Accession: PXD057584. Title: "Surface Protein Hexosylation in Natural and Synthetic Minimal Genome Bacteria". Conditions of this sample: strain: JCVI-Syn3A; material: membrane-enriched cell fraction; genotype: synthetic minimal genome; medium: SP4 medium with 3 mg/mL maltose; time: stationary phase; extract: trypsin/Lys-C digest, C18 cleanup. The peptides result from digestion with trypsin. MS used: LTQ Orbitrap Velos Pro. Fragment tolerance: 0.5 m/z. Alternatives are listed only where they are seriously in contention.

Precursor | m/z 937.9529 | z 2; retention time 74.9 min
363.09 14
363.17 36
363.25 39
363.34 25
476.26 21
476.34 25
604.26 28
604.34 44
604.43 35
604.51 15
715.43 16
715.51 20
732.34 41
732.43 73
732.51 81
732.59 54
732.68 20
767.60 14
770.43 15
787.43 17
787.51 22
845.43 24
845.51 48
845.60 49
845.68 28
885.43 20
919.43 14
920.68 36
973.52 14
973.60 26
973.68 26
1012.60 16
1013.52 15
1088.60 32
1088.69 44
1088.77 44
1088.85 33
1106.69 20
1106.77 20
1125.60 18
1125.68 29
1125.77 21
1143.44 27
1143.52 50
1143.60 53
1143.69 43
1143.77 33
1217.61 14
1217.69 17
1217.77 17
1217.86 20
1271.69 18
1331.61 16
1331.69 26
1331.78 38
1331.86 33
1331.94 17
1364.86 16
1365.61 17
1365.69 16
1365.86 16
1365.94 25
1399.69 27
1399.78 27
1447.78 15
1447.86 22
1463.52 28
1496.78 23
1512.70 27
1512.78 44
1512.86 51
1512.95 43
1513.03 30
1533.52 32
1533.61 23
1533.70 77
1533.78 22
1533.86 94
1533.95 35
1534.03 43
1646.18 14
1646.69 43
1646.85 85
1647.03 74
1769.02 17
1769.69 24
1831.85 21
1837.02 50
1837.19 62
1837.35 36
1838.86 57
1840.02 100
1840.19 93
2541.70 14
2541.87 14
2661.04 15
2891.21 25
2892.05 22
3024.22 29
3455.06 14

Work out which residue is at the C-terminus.
K, that is, lysine.

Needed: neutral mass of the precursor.
Neutral mass = 2 × (m/z − 1.00728) = 1873.891 Da.

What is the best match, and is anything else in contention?
DLISDNEDQIQQITDK
Match probability: 99%
Alternatives: none in contention

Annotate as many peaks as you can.
363.25 is y3, 476.34 is y4, 604.34 is y5, 715.51 is y6-NH3, 732.51 is y6, 767.60 is y13²⁺, 770.43 is b7-NH3, 787.51 is b7, 845.60 is y7, 885.43 is b8-NH3, 973.60 is y8, 1012.60 is b9-H2O, 1088.69 is y9, 1125.68 is b10-H2O, 1143.60 is b10, 1217.86 is y10, 1271.69 is b11, 1331.78 is y11, 1399.69 is b12, 1512.86 is b13, 1533.86 is y13, 1646.85 is y14

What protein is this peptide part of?
Ribosome-recycling factor (frr, P61306, Mycoplasma mycoides), residues 148 to 163.

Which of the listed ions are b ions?
b7, b10, b11, b12 and b13.

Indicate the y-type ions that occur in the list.
y3, y4, y5, y6, y7, y8, y9, y10, y11, y13 and y14.